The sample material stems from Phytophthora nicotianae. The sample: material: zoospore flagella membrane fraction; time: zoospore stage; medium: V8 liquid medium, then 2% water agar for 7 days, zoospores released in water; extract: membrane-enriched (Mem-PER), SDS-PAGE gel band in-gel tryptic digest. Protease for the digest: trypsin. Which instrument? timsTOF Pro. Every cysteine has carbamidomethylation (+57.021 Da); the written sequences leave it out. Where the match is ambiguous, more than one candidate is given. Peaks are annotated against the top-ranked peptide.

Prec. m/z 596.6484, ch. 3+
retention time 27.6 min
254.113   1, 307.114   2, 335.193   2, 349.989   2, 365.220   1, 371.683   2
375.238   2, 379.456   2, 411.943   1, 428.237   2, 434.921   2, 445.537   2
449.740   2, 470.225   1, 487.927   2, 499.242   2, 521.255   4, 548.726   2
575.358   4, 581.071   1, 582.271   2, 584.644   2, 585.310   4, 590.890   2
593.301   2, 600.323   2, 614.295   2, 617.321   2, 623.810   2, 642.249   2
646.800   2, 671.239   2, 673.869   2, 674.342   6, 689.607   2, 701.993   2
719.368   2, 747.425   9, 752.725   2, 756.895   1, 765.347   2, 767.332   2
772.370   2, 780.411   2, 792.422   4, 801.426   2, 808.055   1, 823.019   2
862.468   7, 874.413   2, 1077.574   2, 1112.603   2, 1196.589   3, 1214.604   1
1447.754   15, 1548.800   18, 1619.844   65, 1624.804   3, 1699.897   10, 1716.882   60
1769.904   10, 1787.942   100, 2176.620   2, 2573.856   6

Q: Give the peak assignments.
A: y3 +LSR 375.238 | y5 +TV 575.358 | y7 +AT 747.425 | y8 +D 862.468 | y10 +HL 1112.603 | y11²⁺ +S 600.323 | y12²⁺ +F 673.869 | y13 +T 1447.754 | y14 +T 1548.800 | y15 +A 1619.844 | y16 +P 1716.882 | b10²⁺ 521.255 | y7-H2O²⁺ 365.220 | y15-H2O²⁺ 801.426 | y16-NH3 1699.897 | precursor 1787.942

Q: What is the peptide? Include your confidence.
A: APATTFSHLDATTVLSR (0.99)

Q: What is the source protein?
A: ATP synthase subunit beta (AM587_10013144, W2GK80), residues 343 to 359 (not unique: other genes encoding it, 1).